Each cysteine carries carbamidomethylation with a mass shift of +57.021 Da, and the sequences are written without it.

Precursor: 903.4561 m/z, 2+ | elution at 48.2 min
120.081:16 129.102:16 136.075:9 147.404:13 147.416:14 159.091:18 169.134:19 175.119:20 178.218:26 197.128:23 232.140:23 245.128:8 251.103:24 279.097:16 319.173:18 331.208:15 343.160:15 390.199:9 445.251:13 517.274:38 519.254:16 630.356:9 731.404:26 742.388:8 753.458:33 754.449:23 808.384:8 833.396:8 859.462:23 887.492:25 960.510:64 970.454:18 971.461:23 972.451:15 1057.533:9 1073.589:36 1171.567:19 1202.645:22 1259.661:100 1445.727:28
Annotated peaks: {"159.09": "immonium W", "175.12": "y1", "232.14": "y2", "331.21": "y3", "343.16": "b4-H2O", "517.27": "y5", "630.36": "y6", "731.40": "y7", "859.46": "y8", "960.51": "y9", "1073.59": "y10", "1202.65": "y11", "1259.66": "y12", "1445.73": "y13"}
Proposed peptides:
1) ATSTWGELTQTLGEVGR | 0.99
PTMs: none | Chemical formula: C77H124N22O28 | Theoretical neutral mass: 1804.8955 Da | Explained intensity: 51% | Measured neutral mass: 1804.898 Da | Specificity: one end was not made by the enzyme | Order taken from the database: A1-T4, G13-E14

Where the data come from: Sample details: run type: standard; material: synthetic tryptic peptide pool. Spectra were recorded on Orbitrap Fusion ETD using HCD fragmentation. No biological sample was used; the peptides were synthesised.